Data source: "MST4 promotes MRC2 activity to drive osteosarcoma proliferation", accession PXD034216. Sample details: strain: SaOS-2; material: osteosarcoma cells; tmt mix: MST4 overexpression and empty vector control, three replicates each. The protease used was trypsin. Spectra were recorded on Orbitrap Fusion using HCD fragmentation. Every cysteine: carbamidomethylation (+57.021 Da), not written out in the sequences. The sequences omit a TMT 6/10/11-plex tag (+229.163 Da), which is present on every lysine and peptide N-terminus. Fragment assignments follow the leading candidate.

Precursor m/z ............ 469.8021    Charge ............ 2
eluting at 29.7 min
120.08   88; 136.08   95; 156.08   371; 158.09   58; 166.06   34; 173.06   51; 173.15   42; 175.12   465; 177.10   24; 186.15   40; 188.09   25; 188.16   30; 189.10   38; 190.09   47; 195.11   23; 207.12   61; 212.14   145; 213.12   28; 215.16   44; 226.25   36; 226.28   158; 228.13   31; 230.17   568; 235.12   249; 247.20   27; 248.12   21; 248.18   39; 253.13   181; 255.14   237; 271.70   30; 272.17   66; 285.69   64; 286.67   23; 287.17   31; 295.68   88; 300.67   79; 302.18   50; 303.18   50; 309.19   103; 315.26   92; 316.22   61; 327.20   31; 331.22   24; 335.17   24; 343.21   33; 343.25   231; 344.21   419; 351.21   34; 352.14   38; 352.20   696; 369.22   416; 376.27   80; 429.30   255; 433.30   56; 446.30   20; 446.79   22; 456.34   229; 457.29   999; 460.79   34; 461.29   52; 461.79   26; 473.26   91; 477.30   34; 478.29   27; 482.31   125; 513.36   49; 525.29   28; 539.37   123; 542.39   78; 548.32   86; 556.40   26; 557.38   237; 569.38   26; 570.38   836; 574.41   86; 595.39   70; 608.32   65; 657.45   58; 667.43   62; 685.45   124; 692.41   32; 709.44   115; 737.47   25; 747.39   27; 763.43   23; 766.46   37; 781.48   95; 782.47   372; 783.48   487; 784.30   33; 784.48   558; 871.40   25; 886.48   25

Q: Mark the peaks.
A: 175.12 -> y1 | 272.17 -> y2 | 369.22 -> y3 | 343.25 -> b1 | 456.34 -> b2 | 513.36 -> b3 | 570.38 -> b4 | 667.43 -> b5 | 158.09 -> y1-NH3 | 255.14 -> y2-NH3 | 351.21 -> y3-H2O | 352.20 -> y3-NH3 | 315.26 -> a1 | 542.39 -> a4 | 461.29 -> prec-NH3++ | 228.13 -> internal-LGG | 230.17 -> intact tag

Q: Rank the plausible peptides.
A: LLGGPPR, probability 98%

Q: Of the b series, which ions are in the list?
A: b1, b2, b3, b4 and b5.

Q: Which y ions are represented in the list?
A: y1, y2 and y3.